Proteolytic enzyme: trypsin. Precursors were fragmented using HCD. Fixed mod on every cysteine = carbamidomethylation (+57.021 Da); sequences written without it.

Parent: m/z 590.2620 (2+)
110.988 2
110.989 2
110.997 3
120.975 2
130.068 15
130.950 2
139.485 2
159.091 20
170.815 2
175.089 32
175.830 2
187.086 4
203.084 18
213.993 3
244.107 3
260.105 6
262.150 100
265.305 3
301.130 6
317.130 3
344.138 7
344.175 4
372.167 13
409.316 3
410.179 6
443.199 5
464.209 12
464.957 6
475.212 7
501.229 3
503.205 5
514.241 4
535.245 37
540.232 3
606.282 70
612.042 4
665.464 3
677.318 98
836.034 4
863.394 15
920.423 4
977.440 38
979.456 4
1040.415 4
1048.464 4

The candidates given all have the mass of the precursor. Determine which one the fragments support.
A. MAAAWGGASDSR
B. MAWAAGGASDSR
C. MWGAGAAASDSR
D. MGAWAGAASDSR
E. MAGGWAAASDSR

Pick E, MAGGWAAASDSR.

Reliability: 0.99
Ions assigned: imm W (159.091); a2 (175.089); b2 (203.084); int. GW (244.107); b3 (260.105); y2 (262.150); int. GGW (301.130); b4 (317.130); int. AGGW (372.167); y4 (464.209); a5 (475.212); b5 (503.205); y5 (535.245); y6 (606.282); y7 (677.318); y8 (863.394); y9 (920.423); y10 (977.440)